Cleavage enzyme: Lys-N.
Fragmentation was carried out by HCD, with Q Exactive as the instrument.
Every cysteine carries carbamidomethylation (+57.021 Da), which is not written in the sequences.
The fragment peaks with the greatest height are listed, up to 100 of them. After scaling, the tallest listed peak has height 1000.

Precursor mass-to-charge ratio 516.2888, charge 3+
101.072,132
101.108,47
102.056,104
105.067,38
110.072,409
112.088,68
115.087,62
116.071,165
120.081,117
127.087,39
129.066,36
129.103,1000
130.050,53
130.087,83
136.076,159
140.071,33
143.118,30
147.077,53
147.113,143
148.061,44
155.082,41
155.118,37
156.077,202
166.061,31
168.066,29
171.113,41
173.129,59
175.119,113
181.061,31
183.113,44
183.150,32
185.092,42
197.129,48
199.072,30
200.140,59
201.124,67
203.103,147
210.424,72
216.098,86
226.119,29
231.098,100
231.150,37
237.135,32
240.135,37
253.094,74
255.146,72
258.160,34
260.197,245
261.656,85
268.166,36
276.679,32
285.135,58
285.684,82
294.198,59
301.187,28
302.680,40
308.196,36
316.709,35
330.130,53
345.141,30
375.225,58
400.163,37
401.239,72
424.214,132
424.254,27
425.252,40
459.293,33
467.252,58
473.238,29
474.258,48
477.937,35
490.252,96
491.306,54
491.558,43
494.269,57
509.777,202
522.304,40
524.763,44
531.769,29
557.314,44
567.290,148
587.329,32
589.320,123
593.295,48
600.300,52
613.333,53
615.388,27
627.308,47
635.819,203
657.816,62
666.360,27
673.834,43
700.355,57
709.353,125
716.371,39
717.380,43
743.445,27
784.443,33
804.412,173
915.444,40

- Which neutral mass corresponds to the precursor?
  Mass (neutral) 1545.845 Da, computed as (m/z − 1.00728) × 3.

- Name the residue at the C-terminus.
  Lysine, K.

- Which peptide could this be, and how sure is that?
  KAKSSLQSQVDDLK
Conf.: 99%
Other contenders: none

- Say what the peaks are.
  imm Q = 101.07, a1 = 101.11, y1-H2O = 129.10, y1-NH3 = 130.09, y1 = 147.11, b2-NH3 = 183.11, b2 = 200.14, y2 = 260.20, b6²⁺ = 308.20, y3 = 375.23, y4 = 490.25, y5 = 589.32, b6 = 615.39, b12-NH3²⁺ = 635.82, y6-NH3 = 700.36, y6 = 717.38, b7 = 743.45, y7 = 804.41, y8-NH3 = 915.44

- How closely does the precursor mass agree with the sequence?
  Calculated m/z: 516.2860; error: +5.4 ppm.

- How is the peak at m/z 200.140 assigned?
  The annotation at m/z 200.140 is b2, which stands for the first 2 residues (KA), charge 1+.

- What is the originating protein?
  Uncharacterized protein (BOX15_Mlig010720g2, A0A267EM05), residues 246 to 259 (shared; other genes: 3).